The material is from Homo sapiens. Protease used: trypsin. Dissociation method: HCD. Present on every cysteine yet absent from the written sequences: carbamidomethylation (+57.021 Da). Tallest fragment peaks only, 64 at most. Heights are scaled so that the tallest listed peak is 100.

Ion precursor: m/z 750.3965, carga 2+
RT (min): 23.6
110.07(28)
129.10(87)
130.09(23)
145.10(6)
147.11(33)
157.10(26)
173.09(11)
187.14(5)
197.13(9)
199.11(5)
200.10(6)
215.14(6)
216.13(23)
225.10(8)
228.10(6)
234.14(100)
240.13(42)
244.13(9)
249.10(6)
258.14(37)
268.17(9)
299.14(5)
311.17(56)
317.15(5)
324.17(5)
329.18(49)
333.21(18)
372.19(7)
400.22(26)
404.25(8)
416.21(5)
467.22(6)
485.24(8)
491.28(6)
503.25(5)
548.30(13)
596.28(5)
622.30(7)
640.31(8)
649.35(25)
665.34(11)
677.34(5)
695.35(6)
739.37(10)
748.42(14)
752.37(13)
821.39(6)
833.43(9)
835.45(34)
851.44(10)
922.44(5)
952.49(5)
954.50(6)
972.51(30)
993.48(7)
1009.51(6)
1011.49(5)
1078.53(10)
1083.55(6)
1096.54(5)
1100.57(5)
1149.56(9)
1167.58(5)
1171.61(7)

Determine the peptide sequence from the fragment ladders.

Precursor record: m/z 750.3965 | charge 2+ | neutral mass 1498.778 Da.

The y-ion series, read from the C-terminus, with a start of 19.018 (water plus a proton):
y1 147.11: +128.09 = K
y2 234.14: +87.03 = S
y3 333.21: +99.07 = V
y4 404.25: +71.04 = A
y5 491.28: +87.03 = S
y6 548.30: +57.02 = G
y7 649.35: +101.05 = T
y8 748.42: +99.07 = V
y9 835.45: +87.03 = S
y10 972.51: +137.06 = H
y11 1100.57: +128.06 = Q
y12 1171.61: +71.04 = A
Remaining mass between the last y ion and MH+: 328.18 = residues left unassigned

b series read N-terminus first; origin at a proton (1.007):
b ion 157.10: +156.09 = a gap consistent with R, or G + V
b ion 258.14: +101.04 = T
b ion 329.18: +71.04 = A
b ion 400.22: +71.04 = A
b ion 665.34: +265.12 = a gap consistent with H + Q
b ion 752.37: +87.03 = S
b ion 851.44: +99.07 = V
b ion 952.49: +101.05 = T
b ion 1009.51: +57.02 = G
b ion 1096.54: +87.03 = S
b ion 1167.58: +71.04 = A
MH+ - H2O - last b ion: 314.20 = residues left unassigned

What the steps support is <gap 156.09>TAAQHSVTGSAVSK; they leave the rest open.

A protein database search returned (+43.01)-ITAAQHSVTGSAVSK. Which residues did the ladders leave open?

- (+43.01)-I: calculated 156.090, observed 156.09
Total: 1498.774 Da calculated, 1498.778 Da from the precursor.

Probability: 0.99
Fragment annotation: 234.14 [y2], 129.10 [a1], 311.17 [b3-18], 329.18 [b3], 240.13 [b2-18], 258.14 [b2], 835.45 [y9], 147.11 [y1], 972.51 [y10], 110.07 [Imm-H], 400.22 [b4], 157.10 [b1], 649.35 [y7], 130.09 [y1-17], 216.13 [y2-18], 333.21 [y3], 748.42 [y8], 548.30 [y6], 752.37 [b7], 173.09 [int. TA], 665.34 [b6], 1078.53 [b11-18], 851.44 [b8], 833.43 [b8-18], 244.13 [int. TAA], 1149.56 [b12-18], 404.25 [y4], 225.10 [int. HS], 372.19 [int. TAAQ], 1171.61 [y12], 1083.55 [y11-17], 145.10 [int. TA-28], 200.10 [int. AQ], 491.28 [y5], 954.50 [y10-18], 1009.51 [b10], 952.49 [b9], 1096.54 [b11], 1167.58 [b12], 317.15 [int. TGSA], 1100.57 [y11], 677.34 [b14^2+], 324.17 [int. HSV]